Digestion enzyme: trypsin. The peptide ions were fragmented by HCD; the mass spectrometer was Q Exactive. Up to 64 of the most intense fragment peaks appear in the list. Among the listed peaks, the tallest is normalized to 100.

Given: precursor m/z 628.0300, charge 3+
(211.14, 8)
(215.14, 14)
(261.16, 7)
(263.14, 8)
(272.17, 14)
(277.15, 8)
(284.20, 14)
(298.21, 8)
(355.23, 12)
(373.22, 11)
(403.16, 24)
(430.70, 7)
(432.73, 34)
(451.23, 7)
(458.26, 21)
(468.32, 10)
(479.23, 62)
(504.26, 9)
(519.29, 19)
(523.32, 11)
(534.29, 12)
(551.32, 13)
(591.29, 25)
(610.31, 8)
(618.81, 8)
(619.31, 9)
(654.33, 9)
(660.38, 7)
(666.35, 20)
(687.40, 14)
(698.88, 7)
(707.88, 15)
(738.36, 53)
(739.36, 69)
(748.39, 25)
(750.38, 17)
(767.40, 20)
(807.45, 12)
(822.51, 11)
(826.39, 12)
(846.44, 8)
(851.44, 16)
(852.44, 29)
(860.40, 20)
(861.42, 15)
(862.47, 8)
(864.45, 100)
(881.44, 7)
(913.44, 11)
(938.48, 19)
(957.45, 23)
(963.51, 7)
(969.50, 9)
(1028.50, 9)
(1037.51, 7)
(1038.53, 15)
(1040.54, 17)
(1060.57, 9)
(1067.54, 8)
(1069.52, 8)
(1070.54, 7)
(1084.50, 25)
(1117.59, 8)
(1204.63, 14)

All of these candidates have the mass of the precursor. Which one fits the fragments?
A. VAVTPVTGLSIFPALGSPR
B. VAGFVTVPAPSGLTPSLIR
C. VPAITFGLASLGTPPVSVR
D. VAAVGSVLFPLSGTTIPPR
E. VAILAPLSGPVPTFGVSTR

Candidate E. Series b and y, matched ions: 1 for A, 0 for B, 0 for C, 1 for D and 12 for E.

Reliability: 0.99
Interpreted peaks:
| m/z | ion |
|---|---|
| 519.29 | y5 |
| 666.35 | y6 +F |
| 767.40 | y7 +T |
| 864.45 | y8 +P |
| 432.73 | y8(2+) |
| 1060.57 | y10 +PV |
| 1117.59 | y11 +G |
| 1204.63 | y12 +S |
| 707.88 | y14(2+) +PL |
| 284.20 | b3 +VAI |
| 468.32 | b5 +LA |
| 822.51 | b9 |
| 750.38 | y7-NH3 |
| 846.44 | y8-H2O |
| 698.88 | y14-H2O(2+) |
| 298.21 | int AIL |
| 551.32 | int PLSGPV |